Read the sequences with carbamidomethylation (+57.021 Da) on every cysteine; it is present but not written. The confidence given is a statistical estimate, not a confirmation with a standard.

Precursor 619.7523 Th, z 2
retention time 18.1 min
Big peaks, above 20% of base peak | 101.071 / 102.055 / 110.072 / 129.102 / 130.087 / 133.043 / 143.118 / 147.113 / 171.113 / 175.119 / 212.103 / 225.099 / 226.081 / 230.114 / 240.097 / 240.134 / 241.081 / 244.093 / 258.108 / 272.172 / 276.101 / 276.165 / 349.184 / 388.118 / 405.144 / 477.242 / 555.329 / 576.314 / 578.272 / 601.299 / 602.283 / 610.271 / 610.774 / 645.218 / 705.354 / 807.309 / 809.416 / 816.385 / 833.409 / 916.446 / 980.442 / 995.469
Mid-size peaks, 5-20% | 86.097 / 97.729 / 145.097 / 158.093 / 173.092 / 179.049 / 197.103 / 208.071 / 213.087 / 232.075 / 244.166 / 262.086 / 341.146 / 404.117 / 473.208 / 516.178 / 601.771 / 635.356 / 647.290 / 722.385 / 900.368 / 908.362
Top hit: VACTCDQKPC
Conf.: probable
PTMs: only the fixed ones | Chemical formula: C47H79N15O18S3 | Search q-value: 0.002 | Protein's organism: Mus musculus | Measured neutral mass: 1237.490 Da | Termini: one end was not made by the enzyme | Order not shown by the fragments: V1-A2, C5-K8
Fragment annotation:
101.071: imm Q
133.043: imm C(cam)
143.118: a2+
171.113: b2+
179.049: y1+
276.101: y2+
807.309: y6+
908.362: y7+

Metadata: Source species: Mus musculus. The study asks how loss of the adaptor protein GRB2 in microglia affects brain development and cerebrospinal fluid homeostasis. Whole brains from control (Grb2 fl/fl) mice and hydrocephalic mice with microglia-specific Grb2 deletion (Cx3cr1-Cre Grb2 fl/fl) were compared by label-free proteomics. Sample conditions: material: whole brain; genotype: microglia-specific Grb2 knockout (Cx3cr1-Cre Grb2 fl/fl); health: hydrocephalus. Protease for the digest: trypsin. Instrument and fragmentation method: Q Exactive Plus, HCD.